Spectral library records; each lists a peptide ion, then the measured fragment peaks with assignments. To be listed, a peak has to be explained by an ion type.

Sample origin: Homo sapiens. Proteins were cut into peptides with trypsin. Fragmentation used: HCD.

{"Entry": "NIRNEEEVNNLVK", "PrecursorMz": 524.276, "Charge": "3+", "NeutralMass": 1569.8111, "ions": [[885.404,47.8,"b7"],[815.461,45.0,"y7"],[756.360,42.3,"b6"],[739.329,11.0,"b6-NH3"],[686.424,49.3,"y6"],[672.348,32.7,"y11(2+)"],[627.321,42.6,"b5"],[599.322,12.4,"a5"],[587.350,76.1,"y5"],[486.262,11.6,"y12(3+)"],[473.308,10.9,"y4"],[441.244,15.0,"int. VNNL"],[359.265,11.0,"y3"],[342.177,24.9,"int. NNL"],[294.181,16.1,"y5(2+)"],[246.181,27.6,"y2"],[228.134,19.5,"b2"],[200.139,87.8,"a2"],[147.113,86.1,"y1"],[130.086,48.7,"y1-NH3"],[129.102,100.0,"y1-H2O"],[102.055,94.3,"Imm-E"]]}
Probability correct: 0.99

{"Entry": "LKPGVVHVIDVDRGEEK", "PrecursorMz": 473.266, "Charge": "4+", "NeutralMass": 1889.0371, "ions": [[1159.595,3.4,"y10"],[1060.525,8.1,"y9"],[947.438,6.2,"y8"],[832.418,2.6,"y7"],[776.409,9.7,"y14(2+)"],[698.363,6.2,"y12(2+)"],[648.830,11.4,"y11(2+)"],[589.346,3.7,"int. PGVVHV"],[580.300,5.6,"y10(2+)"],[550.292,33.9,"y15(3+)"],[530.766,5.4,"y9(2+)"],[517.942,4.1,"y14(3+)"],[490.277,7.2,"int. PGVVH"],[432.888,2.2,"y11(3+)"],[416.710,6.3,"y7(2+)"],[353.218,3.7,"int. PGVV"],[336.202,2.1,"int. VVH"],[276.154,2.6,"y2"],[258.144,4.4,"y2-H2O"],[254.149,9.6,"int. PGV"],[242.186,4.3,"b2"],[147.112,5.8,"y1"],[130.086,4.6,"y1-NH3"],[129.102,100.0,"y1-H2O"],[110.071,5.7,"Imm-H"]]}
Probability correct: 0.99